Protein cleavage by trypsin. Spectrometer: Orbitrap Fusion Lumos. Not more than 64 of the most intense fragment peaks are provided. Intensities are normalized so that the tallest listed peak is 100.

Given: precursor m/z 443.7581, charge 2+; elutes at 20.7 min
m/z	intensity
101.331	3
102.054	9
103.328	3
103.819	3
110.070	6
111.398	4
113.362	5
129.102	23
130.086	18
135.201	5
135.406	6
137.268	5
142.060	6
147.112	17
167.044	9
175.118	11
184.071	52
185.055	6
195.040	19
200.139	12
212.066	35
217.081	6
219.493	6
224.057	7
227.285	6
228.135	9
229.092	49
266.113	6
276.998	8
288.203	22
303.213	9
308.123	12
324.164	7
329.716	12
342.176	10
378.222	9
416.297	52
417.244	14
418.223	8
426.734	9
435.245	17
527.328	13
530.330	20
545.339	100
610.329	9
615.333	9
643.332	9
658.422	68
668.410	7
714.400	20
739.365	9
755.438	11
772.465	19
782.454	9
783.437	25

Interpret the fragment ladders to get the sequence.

Charge 2+ and m/z 443.7581 put the neutral mass of the precursor at 885.502 Da.

The y series is read from the C-terminus and starts from water plus a proton (19.018):
y1 147.112: +128.094 = K
y2 303.213: +156.101 = R
y3 416.297: +113.084 = L/I
y4 545.339: +129.042 = E
y5 658.422: +113.083 = L/I
y6 772.465: +114.043 = N
Gap from the last y ion to MH+: 114.04 = N

b series, N-terminal end first, starting from the mass of a proton (1.007):
b2 229.092: +228.085 = possibly M + P, or N + N (order not shown)
b3 342.176: +113.084 = L/I

The spectrum matches NNLELRK, whose calculated mass is 885.503 Da. The ladders do not distinguish L from I.

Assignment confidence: 99%
Peak assignments: y1 +K = 147.11; y2 +R = 303.21; y3 +L = 416.30; y4 +E = 545.34; y5 +L = 658.42; y5++ = 329.72; y6 +N = 772.47; b2 +NN = 229.09; b3 +L = 342.18; y1-H2O = 129.10; y1-NH3 = 130.09; y4-H2O = 527.33; y6-NH3 = 755.44; y6-NH3++ = 378.22; b2-NH3 = 212.07; b3-H2O = 324.16; p-NH3++ = 435.25; internal NL-CO = 200.14; internal NL = 228.14; immonium E = 102.05